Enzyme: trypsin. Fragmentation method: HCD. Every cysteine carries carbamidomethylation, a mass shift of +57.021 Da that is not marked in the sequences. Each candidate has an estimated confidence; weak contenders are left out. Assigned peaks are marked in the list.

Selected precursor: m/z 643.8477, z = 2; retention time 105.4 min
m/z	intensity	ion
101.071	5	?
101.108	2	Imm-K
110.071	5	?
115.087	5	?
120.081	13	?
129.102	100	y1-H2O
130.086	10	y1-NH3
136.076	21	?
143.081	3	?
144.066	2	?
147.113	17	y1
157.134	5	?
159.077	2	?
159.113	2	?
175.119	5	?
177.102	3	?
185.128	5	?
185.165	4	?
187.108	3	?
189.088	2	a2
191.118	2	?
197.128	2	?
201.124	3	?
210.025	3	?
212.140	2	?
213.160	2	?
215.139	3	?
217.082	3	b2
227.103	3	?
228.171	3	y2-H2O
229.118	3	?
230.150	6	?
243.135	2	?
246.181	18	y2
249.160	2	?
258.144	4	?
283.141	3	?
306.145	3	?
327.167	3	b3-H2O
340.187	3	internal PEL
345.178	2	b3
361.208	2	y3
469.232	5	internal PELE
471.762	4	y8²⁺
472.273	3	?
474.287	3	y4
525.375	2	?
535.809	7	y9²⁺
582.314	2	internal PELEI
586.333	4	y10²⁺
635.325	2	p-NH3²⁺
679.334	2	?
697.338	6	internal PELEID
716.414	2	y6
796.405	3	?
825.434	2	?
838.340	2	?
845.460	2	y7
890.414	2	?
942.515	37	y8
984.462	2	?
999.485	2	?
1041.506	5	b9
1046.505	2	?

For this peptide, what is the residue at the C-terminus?
Lysine (K).

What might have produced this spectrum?
DTKPELEIDVK (99%)